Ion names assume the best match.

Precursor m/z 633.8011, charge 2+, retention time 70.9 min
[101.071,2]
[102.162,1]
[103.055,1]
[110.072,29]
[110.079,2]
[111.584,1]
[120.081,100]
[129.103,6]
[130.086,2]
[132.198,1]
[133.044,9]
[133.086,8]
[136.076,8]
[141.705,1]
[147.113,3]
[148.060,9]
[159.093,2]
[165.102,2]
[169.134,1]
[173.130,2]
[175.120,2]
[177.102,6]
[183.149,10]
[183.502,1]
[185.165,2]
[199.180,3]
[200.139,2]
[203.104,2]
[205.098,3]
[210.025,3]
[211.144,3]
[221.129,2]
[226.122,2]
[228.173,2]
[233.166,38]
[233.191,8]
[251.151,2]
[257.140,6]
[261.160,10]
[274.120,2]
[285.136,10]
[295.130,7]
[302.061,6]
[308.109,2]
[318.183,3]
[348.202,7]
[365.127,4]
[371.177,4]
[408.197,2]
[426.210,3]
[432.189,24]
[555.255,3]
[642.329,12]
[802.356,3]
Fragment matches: 148.060 is y1; 295.130 is y2; 432.189 is y3; 642.329 is y5; 802.356 is y6; 261.160 is b2; 318.183 is b3; 233.166 is a2; 177.102 is FG-CO internal; 183.149 is PL-CO internal; 205.098 is FG internal; 211.144 is PL internal; 251.151 is LH internal; 257.140 is HF-CO internal; 285.136 is HF internal; 308.109 is FC[+57.0215] internal; 348.202 is PLH internal; 365.127 is GFC[+57.0215] internal; 371.177 is C[+57.0215]PL internal; 110.072 is immonium H; 120.081 is immonium F; 133.044 is immonium C(cam)
Rank 1: LFGFC[+57.0215]PLHFE
Probability correct: 0.99
Lower-ranked matches: none found
Mods: carbamidomethylation on C5
Calculated mass: 1265.5903 Da
Precursor error: -2.1 ppm
Intensity explained: 77%
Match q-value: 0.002
Source protein: Macrophage mannose receptor 1 (Mrc1, Q61830)
Position in protein: 205-214
Protein's organism: Mus musculus
Observed mass: 1265.588 Da
Termini: one end was not made by the enzyme
Order not fixed by the main ion series: L1-F2, P6-L7

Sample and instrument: Origin (species): Mus musculus. The study asks whether obesity and type 2 diabetes-like metabolic conditions increase glycation, glycoxidation and carbonylation of proteins in antigen presenting cells. Dendritic cells were isolated from leptin-deficient Ob/Ob mice and age-matched C57BL/6 controls in biological triplicates, and label-free bottom-up proteomics mapped redox-mediated post-translational modifications. The protein sample was treated with trypsin for digestion. Mass spectrometer: Q Exactive HF.